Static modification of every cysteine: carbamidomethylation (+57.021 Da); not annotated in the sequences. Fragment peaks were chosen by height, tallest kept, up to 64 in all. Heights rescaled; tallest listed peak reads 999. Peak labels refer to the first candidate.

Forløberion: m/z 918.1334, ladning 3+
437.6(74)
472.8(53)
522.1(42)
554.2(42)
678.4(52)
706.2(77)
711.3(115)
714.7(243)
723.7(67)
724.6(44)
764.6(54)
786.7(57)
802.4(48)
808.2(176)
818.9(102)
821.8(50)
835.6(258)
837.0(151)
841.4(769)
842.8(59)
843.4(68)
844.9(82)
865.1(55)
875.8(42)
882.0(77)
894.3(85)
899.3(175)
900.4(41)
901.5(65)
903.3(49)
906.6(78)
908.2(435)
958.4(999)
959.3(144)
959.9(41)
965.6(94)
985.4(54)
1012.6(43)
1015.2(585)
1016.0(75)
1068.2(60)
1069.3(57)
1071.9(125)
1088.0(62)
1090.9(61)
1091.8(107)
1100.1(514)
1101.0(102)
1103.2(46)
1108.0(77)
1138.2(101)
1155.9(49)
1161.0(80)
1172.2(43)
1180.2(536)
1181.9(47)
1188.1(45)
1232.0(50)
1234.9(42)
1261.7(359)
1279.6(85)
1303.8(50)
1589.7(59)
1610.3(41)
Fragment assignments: y(8)++ (472.8), y(14)++ (764.6), y(15)++ +S (808.2), y(16)++ +A (843.4), y(17)++ +E (908.2), y(18)++ +T (958.4), y(19)++ +L (1015.2), y(20)++ +L (1071.9), y(21)++ +G (1100.1), y(22)++ +C (1180.2), y(23)++ +Y (1261.7), y(23)+++ (841.4), b(4)+ (554.2), y(13)++ or y(20)+++ (714.7), y(17)-H2O++ or y(17)-NH3++ (899.3)
Suggested sequence: TEYCGLLTEASVGQTVVANGWVNKR
Est. probability: 99%
Next best: none found
Formula: C119H190N34O39S
Calculated monoisotopic mass: 2751.3650 Da
Precursor error: +4.8 ppm
Share of listed intensity explained: 60%
Cleavages seen: 11 of 24
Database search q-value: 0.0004
Species: Trichococcus patagoniensis
Precursor neutral mass: 2751.378 Da
Stretches of unproven order: T1-E2, V12-V17, A18-R25

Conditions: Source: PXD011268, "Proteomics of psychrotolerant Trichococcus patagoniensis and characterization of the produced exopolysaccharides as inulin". The sample was taken from Trichococcus patagoniensis. Digestion: trypsin. The spectra come from LTQ Orbitrap, and fragmentation was by CID. Low-resolution MS/MS; allow 0.5 m/z on fragment masses.